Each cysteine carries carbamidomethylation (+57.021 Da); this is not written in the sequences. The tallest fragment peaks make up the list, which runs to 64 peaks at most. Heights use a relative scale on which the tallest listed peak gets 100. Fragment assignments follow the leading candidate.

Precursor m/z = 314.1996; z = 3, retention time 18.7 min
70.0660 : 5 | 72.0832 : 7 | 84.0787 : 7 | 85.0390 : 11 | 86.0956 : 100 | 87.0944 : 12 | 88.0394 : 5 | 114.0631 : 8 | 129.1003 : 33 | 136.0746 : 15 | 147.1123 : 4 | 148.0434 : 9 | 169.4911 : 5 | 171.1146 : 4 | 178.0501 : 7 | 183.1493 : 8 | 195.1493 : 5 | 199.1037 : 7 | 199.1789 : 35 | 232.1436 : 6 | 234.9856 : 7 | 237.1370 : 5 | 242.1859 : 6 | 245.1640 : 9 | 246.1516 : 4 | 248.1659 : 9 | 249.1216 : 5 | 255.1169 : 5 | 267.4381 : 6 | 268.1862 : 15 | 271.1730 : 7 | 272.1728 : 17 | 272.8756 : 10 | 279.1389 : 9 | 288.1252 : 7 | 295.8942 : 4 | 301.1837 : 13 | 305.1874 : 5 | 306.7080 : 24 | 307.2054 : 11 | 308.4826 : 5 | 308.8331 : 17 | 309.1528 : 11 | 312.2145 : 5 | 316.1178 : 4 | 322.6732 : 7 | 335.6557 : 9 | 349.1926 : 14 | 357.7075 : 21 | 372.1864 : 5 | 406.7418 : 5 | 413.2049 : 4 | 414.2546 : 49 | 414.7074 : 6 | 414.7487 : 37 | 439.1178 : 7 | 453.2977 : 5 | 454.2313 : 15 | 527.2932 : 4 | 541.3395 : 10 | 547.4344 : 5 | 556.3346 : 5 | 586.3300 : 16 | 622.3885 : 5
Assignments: y1 147.1123 | y3 301.1837 | y6 586.3300 | y7++ 357.7075 | y8++ 414.2546 | b5 541.3395 | b5++ 271.1730 | y7-NH3++ 349.1926 | b6-H2O 622.3885 | a2 199.1789 | imm P 70.0660 | imm V 72.0832 | imm L/I 86.0956
Best match: LLKGEVGPK
Reliability: high
Also possible: none close
PTMs: none | Share of listed intensity explained: 39% | Cleavages seen: 6 of 8 | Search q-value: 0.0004 | Precursor neutral mass: 939.577 Da | Order not fixed by the main ion series: G4-E5, G7-P8

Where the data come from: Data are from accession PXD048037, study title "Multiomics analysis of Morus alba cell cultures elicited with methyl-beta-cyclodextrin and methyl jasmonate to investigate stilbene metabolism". The sample was obtained from Morus alba. Sample details: material: suspension culture cells; extract: total protein, phenol extraction, tryptic digest; time: 72 h. Enzyme: trypsin. Peptides were fragmented with CID and the spectra were recorded on 6550 iFunnel Q-TOF LC/MS.